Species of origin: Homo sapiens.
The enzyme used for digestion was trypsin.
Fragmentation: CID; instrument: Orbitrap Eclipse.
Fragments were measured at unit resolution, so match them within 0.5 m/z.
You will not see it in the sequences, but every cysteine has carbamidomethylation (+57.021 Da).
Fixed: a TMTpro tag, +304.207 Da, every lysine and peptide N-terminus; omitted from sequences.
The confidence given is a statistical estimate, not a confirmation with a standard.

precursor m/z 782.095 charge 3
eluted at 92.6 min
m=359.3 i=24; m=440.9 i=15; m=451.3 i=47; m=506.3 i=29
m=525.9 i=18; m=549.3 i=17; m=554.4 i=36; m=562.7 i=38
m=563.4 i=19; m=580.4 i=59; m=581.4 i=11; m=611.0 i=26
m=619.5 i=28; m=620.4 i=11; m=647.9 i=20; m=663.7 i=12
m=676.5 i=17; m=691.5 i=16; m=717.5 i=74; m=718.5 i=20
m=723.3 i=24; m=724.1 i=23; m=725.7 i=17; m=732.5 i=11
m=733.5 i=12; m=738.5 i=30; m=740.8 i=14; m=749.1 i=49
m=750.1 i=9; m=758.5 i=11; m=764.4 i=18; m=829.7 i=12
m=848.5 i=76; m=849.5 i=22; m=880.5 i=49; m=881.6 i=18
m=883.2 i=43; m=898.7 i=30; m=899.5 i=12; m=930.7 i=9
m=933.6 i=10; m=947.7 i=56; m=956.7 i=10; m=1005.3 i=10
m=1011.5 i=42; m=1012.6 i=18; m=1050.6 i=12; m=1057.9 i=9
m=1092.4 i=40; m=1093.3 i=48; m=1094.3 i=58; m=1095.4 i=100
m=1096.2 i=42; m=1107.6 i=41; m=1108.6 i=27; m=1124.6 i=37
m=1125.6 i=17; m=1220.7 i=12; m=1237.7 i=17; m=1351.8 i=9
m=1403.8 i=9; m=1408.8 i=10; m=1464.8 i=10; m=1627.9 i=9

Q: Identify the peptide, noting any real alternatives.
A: EDALDYLIGGLYHEK (high)

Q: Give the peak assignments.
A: 848.5 is b5 | 717.5 is y3 | 580.4 is y2 | 947.7 is b14^2 | 749.1 is y10^2 | 880.5 is y4 | 451.3 is y1 | 883.2 is b13^2 | 1011.5 is b6 | 1107.6 is y7 | 562.7 is b7^2 | 1124.6 is b7 | 554.4 is y7^2 | 898.7 is y13^2 | 506.3 is b6^2 | 619.5 is b8^2 | 1108.6 is y7 M+1 | 611.0 is y8^2 | 359.3 is y3^2 | 724.1 is b11-H2O^2 | 849.5 is b5 M+1 | 718.5 is y3 M+1 | 647.9 is b9^2 | 1012.6 is b6 M+1 | 881.6 is y4 M+1 | 525.9 is y6^2 | 676.5 is b10^2 | 1237.7 is b8 | 549.3 is b2 | 1125.6 is b7 M+1 | 440.9 is y4^2 | 733.5 is b4 | 1220.7 is y8 | 1050.6 is y6 | 581.4 is y2 M+1 | 1464.8 is b11 | 1627.9 is b12 | 1351.8 is b10

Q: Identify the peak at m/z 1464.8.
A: m/z 1464.8 is b11: the first 11 residues (EDALDYLIGGL), charge 1+.

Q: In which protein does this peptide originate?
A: WD repeat-containing protein 89 (WDR89, Q96FK6), residues 271 to 285.

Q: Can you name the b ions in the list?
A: b2, b4, b5, b6, b7, b8, b9, b10, b11, b12, b13 and b14.